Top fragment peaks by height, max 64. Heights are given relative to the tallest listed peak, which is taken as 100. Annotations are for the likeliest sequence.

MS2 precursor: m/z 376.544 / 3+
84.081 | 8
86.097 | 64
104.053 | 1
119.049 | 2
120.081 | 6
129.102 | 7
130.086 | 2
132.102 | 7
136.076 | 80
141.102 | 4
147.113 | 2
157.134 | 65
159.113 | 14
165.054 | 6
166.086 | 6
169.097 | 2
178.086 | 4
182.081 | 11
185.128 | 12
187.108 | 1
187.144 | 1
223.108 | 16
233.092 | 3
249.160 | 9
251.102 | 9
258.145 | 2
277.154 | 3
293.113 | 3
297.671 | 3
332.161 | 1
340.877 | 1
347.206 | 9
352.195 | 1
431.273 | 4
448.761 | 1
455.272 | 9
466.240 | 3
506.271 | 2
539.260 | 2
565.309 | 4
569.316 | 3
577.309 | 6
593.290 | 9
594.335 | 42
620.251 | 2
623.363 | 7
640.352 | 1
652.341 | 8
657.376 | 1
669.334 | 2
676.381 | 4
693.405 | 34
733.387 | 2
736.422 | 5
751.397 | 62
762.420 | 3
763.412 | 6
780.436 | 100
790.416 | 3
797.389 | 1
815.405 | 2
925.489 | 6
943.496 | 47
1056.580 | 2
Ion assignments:
* 147.113 = y1 +K
* 431.273 = y3 +RQ
* 594.335 = y4 +Y
* 297.671 = y4 2+
* 693.405 = y5 +V
* 347.206 = y5 2+
* 780.436 = y6 +S
* 943.496 = y7 +Y
* 1056.580 = y8 +L
* 185.128 = b2 +AL
* 129.102 = y1-H2O
* 130.086 = y1-NH3
* 258.145 = y2-NH3
* 577.309 = y4-NH3
* 676.381 = y5-NH3
* 762.420 = y6-H2O
* 763.412 = y6-NH3
* 925.489 = y7-H2O
* 157.134 = a2
* 159.113 = int SV-CO
* 169.097 = int SV-H2O
* 187.108 = int SV
* 223.108 = int YS-CO
* 233.092 = int YS-H2O
* 249.160 = int LY-CO
* 251.102 = int YS
* 277.154 = int LY
* 506.271 = int SVYR
* 84.081 = imm. K-NH3
* 86.097 = imm. L/I
* 136.076 = imm. Y
Candidate: ALYSVYRQK 0.99
Modifications: none | Calculated monoisotopic mass: 1126.6135 Da | Bond coverage: 7 of 8 | Protein: Mitochondrial ubiquitin ligase activator of NFKB 1 (MUL1, Q969V5) | Measured neutral mass: 1126.610 Da | Order not fixed by the main ion series: R7-Q8

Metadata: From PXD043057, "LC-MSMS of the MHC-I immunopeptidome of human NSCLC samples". The sample was obtained from Homo sapiens. There was no protease digestion in this experiment. Recorded on orbitrap.